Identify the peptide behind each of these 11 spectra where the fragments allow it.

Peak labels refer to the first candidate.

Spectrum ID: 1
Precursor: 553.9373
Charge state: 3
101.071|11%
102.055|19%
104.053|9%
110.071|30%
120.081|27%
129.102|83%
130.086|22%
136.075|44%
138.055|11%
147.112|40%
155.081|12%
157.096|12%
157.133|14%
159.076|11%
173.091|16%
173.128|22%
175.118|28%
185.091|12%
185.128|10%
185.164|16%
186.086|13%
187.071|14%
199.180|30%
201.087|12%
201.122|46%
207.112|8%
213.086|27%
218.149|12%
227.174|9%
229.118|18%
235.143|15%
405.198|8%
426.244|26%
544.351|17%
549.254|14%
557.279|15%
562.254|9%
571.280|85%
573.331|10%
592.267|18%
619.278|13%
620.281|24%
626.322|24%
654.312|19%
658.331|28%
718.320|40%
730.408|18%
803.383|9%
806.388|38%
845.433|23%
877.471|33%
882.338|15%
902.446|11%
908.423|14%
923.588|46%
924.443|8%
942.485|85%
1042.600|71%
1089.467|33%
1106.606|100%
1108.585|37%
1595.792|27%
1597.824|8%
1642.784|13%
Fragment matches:
102.055 a1+
104.053 imm(M)
129.102 y1-H2O+
130.086 y1-NH3+
147.112 y1+
201.122 y2-NH3+
218.149 y2+
544.351 y6+
571.280 b5+
718.320 b6+
730.408 y8+
845.433 y9+
942.485 y10+
Match: ERDLGM(+15.99)PDGEAALAAK (confidence 90%)
PTMs: oxidation on M6
Molecular formula: C68H114N20O26S
Matched intensity: 31%
Species: Homo sapiens
Neutral mass: 1658.790 Da

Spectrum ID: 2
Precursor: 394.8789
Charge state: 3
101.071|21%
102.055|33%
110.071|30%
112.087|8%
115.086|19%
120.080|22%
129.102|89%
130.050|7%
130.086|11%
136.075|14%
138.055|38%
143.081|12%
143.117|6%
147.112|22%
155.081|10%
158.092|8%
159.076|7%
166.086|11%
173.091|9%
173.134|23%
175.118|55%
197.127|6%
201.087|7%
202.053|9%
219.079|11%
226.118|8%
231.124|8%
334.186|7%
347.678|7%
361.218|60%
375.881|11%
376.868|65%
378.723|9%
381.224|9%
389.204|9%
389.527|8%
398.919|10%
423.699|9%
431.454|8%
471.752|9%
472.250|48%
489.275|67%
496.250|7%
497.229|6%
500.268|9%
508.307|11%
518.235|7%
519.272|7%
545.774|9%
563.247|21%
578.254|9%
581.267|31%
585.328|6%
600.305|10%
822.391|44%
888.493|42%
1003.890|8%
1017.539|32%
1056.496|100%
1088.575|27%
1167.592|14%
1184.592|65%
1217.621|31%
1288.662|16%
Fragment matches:
101.071 imm(Q)
102.055 imm(E)
110.071 imm(H)
112.087 imm(R-NH3)
158.092 y1-NH3+
175.118 y1+
347.678 b6++
361.218 y3+
389.204 precursor-NH3+++
472.250 y4-NH3+
489.275 y4+
581.267 b5+
585.328 y5-NH3+
Match: KHEGELQSVR (confidence 90%)
PTMs: none
Molecular formula: C49H83N17O17
Matched intensity: 28%
Species: Homo sapiens
Neutral mass: 1181.615 Da

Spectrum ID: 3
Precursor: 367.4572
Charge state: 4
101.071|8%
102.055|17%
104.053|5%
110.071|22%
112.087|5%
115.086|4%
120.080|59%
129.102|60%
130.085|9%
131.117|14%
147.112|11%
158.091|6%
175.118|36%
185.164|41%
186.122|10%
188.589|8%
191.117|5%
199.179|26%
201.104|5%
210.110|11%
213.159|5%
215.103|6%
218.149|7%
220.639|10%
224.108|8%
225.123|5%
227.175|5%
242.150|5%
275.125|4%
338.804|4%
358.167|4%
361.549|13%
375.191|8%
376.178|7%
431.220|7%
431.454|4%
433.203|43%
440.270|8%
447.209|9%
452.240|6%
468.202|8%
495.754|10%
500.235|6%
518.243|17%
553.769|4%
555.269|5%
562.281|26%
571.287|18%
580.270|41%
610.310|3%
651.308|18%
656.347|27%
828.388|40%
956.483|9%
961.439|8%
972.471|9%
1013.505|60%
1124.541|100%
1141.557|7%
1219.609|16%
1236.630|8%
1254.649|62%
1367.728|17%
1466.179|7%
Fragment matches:
101.071 imm(Q)
102.055 imm(E)
110.071 imm(H)
112.087 imm(R-NH3)
158.091 y1-NH3+
175.118 y1+
185.164 a2+
186.122 int(GK)
199.179 int(LL-CO)
213.159 b2+
220.639 y3++
227.175 int(LL)
242.150 int(LQ)
358.167 int(GKGD)
440.270 y3+
562.281 y10-H2O++
571.287 y10++
656.347 y5+
828.388 y7+
956.483 y8+
1013.505 y9+
1124.541 y10-NH3+
1141.557 y10+
1236.630 y11-H2O+
1254.649 y11+
1367.728 y12+
Match: VLLQGKGDSEHKR (confidence 99%)
PTMs: none
Molecular formula: C62H107N21O20
Matched intensity: 55%
Species: Homo sapiens
Neutral mass: 1465.800 Da

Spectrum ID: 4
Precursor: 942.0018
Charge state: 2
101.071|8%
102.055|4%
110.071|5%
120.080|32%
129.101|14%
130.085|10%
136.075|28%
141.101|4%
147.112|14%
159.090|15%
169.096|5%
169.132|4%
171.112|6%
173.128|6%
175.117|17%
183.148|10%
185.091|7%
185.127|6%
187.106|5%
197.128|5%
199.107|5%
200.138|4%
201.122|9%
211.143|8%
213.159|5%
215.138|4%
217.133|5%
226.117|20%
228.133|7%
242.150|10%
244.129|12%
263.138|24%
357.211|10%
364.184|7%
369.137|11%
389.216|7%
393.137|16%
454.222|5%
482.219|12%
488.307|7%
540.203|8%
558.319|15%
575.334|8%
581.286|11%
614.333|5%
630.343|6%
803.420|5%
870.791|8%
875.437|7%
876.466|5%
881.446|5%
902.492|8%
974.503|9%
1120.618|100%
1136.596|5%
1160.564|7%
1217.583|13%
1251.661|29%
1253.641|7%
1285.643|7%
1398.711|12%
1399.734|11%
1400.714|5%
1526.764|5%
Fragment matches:
101.071 imm(Q)
102.055 imm(E)
120.080 imm(F)
129.101 y1-H2O+
130.085 y1-NH3+
147.112 y1+
226.117 b3-H2O+
244.129 b3+
357.211 b4+
389.216 int(LQF)
488.307 y4+
558.319 y5-NH3+
575.334 y5+
614.333 b6-H2O+
1120.618 y10+
1251.661 y11+
1398.711 y12+
1526.764 y13+
Match: GSVLQFMPFTTVSELVK (confidence 99%)
PTMs: none
Molecular formula: C87H139N19O25S
Matched intensity: 45%
Species: Homo sapiens
Neutral mass: 1881.989 Da

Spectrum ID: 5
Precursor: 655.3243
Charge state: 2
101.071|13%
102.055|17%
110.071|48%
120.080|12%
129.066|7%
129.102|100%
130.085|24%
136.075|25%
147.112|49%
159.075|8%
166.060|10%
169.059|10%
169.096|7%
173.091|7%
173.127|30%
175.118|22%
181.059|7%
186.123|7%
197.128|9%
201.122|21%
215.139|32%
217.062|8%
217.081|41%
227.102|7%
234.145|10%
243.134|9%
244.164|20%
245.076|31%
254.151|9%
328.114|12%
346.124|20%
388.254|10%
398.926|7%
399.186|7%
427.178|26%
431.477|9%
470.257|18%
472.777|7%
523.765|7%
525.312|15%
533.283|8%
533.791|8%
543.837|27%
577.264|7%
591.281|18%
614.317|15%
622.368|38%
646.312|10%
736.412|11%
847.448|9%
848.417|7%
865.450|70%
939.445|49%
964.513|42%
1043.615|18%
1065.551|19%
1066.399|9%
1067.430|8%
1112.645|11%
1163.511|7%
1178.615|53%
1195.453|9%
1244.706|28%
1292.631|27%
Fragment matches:
101.071 imm(Q)
102.055 imm(E)
110.071 imm(H)
129.102 y1-H2O+
130.085 y1-NH3+
147.112 y1+
217.081 a2+
245.076 b2+
328.114 b3-H2O+
346.124 b3+
388.254 y3+
427.178 b4-H2O+
525.312 y4+
533.283 y9++
622.368 y5+
646.312 precursor-H2O++
736.412 y6+
847.448 y7-H2O+
848.417 y7-NH3+
865.450 y7+
964.513 y8+
1065.551 y9+
1163.511 b10+
Match: DETVENPHLQK (confidence 99%)
PTMs: none
Molecular formula: C55H88N16O21
Matched intensity: 50%
Species: Homo sapiens
Neutral mass: 1308.634 Da

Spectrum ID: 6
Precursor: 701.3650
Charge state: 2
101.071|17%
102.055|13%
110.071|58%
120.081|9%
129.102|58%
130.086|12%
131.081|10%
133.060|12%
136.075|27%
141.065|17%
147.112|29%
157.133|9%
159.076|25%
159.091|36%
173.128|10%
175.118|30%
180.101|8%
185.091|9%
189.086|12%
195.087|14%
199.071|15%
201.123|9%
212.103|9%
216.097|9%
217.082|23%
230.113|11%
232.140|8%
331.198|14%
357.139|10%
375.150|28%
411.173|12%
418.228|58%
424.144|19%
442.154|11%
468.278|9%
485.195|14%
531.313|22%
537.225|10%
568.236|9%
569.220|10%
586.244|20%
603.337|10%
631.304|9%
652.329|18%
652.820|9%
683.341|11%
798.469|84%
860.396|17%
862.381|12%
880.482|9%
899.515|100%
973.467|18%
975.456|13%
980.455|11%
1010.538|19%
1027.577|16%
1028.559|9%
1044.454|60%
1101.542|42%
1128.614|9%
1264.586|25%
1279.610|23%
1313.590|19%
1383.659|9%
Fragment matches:
101.071 imm(Q)
129.102 y1-H2O+
130.086 y1-NH3+
131.081 a2+
141.065 b2-H2O+
147.112 y1+
159.076 b2+
331.198 y3+
357.139 b4-H2O+
375.150 b4+
418.228 y4+
468.278 int(PAVLS)
485.195 b5-H2O+
531.313 y5+
586.244 b6-H2O+
798.469 y8+
899.515 y9+
1010.538 y10-NH3+
1027.577 y10+
1128.614 y11+
Match: GTDTQTPAVLSPSK (confidence 99%)
PTMs: none
Molecular formula: C59H100N16O23
Matched intensity: 44%
Species: Homo sapiens
Neutral mass: 1400.715 Da

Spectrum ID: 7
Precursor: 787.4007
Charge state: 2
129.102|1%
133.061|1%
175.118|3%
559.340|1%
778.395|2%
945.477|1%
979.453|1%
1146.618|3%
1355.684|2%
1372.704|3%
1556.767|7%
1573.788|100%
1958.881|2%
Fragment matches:
175.118 y1+
778.395 precursor-H2O++
945.477 y8-NH3+
1146.618 y10+
1355.684 y12-NH3+
1372.704 y12+
1573.788 precursor+
Match: NSPELASESVTQRR (confidence 60%)
Neutral mass: 1572.787 Da

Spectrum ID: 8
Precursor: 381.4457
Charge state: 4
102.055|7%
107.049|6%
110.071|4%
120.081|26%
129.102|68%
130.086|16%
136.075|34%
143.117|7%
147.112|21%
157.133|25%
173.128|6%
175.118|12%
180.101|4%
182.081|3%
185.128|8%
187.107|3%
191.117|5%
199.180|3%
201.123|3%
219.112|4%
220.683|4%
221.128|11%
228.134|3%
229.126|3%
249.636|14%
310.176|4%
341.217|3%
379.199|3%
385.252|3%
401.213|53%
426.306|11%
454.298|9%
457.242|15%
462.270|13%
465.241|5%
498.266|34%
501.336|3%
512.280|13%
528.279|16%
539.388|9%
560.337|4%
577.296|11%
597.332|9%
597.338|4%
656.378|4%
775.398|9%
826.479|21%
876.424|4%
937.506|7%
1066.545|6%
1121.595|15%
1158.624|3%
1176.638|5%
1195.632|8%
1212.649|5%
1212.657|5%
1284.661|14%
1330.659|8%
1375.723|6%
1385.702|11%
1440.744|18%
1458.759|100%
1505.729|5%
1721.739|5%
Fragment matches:
102.055 imm(E)
120.081 imm(F)
129.102 y1-H2O+
130.086 y1-NH3+
136.075 imm(Y)
147.112 y1+
229.126 y3++
310.176 y2+
457.242 y3+
528.279 y4+
656.378 y5+
826.479 y7+
937.506 y8-H2O+
1195.632 y10-NH3+
1212.657 y10+
1375.723 y11+
Match: M(+15.99)YKEEGLKAFYK (confidence 99%)
PTMs: oxidation on M1
Molecular formula: C71H107N15O20S
Matched intensity: 34%
Species: Homo sapiens
Neutral mass: 1521.754 Da

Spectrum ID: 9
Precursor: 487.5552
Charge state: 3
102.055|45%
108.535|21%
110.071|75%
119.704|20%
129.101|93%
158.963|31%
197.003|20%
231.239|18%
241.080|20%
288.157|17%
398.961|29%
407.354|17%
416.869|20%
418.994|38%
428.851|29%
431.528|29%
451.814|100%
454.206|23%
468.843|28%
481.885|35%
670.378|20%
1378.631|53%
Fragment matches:
129.101 b2++
481.885 precursor-NH3+++
Match: KKTGMM(+15.99)DTDDFR (confidence 35%); or KKTGM(+15.99)MDTDDFR (confidence 25%)
The doubt is over which residue is modified.
Neutral mass: 1459.644 Da

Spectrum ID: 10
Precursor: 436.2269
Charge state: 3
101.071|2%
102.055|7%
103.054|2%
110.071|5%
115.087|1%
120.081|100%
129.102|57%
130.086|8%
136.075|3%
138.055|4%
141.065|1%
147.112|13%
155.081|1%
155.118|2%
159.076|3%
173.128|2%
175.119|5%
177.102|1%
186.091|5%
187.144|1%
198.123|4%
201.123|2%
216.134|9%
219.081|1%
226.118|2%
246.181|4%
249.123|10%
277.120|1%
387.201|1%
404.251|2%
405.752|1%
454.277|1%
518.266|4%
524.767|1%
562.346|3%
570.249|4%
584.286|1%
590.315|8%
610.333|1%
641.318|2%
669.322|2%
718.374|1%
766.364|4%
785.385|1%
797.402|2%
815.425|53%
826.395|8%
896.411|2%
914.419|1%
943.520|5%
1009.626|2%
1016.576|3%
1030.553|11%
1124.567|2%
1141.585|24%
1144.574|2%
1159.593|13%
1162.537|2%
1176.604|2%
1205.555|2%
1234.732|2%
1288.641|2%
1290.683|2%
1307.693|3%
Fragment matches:
101.071 imm(Q)
102.055 imm(E)
120.081 imm(F)
129.102 y1-H2O+
130.086 y1-NH3+
147.112 y1+
198.123 int(PQ-CO)
216.134 int(SK)
226.118 int(PQ)
246.181 y2+
249.123 a2+
277.120 b2+
387.201 y10+++
570.249 int(PQSQE)
590.315 y5+
669.322 int(PQSQEV)
718.374 y6+
815.425 y7+
943.520 y8+
1030.553 y9+
1141.585 y10-H2O+
1159.593 y10+
Match: FESKPQSQEVK (confidence 99%)
PTMs: none
Molecular formula: C57H91N15O20
Matched intensity: 77%
Species: Homo sapiens
Neutral mass: 1305.659 Da

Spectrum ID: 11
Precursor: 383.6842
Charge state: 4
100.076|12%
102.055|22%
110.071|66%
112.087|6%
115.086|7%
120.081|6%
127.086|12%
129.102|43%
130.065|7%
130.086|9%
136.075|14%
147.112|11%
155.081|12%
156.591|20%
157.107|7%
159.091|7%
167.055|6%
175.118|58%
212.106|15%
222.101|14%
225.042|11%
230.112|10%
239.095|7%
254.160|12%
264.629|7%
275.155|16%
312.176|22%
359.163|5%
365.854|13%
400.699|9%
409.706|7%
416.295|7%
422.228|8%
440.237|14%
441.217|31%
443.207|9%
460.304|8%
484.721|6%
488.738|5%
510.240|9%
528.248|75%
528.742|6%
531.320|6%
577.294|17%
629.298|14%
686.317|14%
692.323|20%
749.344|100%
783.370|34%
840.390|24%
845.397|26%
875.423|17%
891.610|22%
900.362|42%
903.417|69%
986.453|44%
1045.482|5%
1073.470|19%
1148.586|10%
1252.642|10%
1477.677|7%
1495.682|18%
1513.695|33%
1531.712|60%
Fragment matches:
102.055 imm(E)
110.071 imm(H)
112.087 imm(R-NH3)
127.086 int(GP-CO)
155.081 int(GP)
156.591 y2++
157.107 y1-H2O+
159.091 imm(W)
175.118 y1+
212.106 y3-H2O++
254.160 b2+
264.629 y4++
312.176 y2+
422.228 b3-H2O+
440.237 b3+
441.217 y3+
443.207 b8-H2O++
510.240 y4-H2O+
528.248 y4+
577.294 b4+
629.298 y5+
686.317 y6+
692.323 b5+
749.344 b6+
783.370 y7+
840.390 y8+
875.423 a8+
903.417 b8+
986.453 b9-H2O+
1531.712 precursor+
Match: RPWHDGPGTSEHR (confidence 99%)
PTMs: none
Molecular formula: C65H94N24O20
Matched intensity: 65%
Species: Homo sapiens
Neutral mass: 1530.708 Da

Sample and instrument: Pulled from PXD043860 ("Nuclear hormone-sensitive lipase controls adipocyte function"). Biological source: Homo sapiens. Proteins were subjected to digestion with trypsin. Run on Q Exactive. Charge deconvolution was applied to those fragments whose charge was readable.